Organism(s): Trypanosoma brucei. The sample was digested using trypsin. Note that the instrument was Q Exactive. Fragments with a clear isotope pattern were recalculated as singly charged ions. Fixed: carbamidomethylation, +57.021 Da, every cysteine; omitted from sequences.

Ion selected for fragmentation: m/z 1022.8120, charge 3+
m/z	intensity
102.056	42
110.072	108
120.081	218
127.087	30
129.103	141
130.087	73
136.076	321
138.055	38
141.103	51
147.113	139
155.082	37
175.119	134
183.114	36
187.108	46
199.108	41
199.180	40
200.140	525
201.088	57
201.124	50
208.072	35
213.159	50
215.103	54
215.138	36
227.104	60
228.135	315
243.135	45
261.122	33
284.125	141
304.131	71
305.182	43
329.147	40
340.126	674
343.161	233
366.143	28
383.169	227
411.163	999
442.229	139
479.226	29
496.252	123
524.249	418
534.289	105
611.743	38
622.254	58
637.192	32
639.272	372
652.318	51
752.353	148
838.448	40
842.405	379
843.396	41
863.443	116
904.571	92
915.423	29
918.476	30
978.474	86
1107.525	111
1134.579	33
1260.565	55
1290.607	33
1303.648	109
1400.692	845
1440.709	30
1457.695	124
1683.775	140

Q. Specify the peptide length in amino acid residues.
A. Peptide length = 29 residues.

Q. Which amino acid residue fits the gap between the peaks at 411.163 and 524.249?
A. The spacing of 113.086 matches leucine or isoleucine (L/I), whose residue mass is 113.084.

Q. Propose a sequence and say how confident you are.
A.
1. (-17.03)-QNNAIDIYGTYFPEGPPVEDESLGTASAK (0.99)

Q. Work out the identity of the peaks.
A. 102.056 [immonium E], 120.081 [immonium F], 127.087 [internal GP-CO], 129.103 [y1-H2O], 130.087 [y1-NH3], 136.076 [immonium Y], 147.113 [y1], 155.082 [internal GP], 199.108 [internal PE-CO], 200.140 [y2-H2O], 201.124 [y2-NH3], 208.072 [b2-H2O], 227.104 [internal PE], 284.125 [internal PEG], 305.182 [y3], 340.126 [b3], 383.169 [a4], 411.163 [b4], 496.252 [a5], 524.249 [b5], 534.289 [y6], 622.254 [b6-NH3], 639.272 [b6], 652.318 [y13++], 752.353 [b7], 842.405 [y17++], 863.443 [y9], 915.423 [b8], 978.474 [y10], 1107.525 [y11], 1303.648 [y13], 1400.692 [y14], 1457.695 [y15]

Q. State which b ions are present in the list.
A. b3, b4, b5, b6, b7 and b8.

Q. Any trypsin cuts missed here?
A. None present.

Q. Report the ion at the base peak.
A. m/z 411.163 is identified as b4, representing the first 4 residues (QNNA), charge 1+.

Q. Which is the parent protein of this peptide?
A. Dynein, putative (Tb11.01.5910, Q382A7), residues 125 to 153.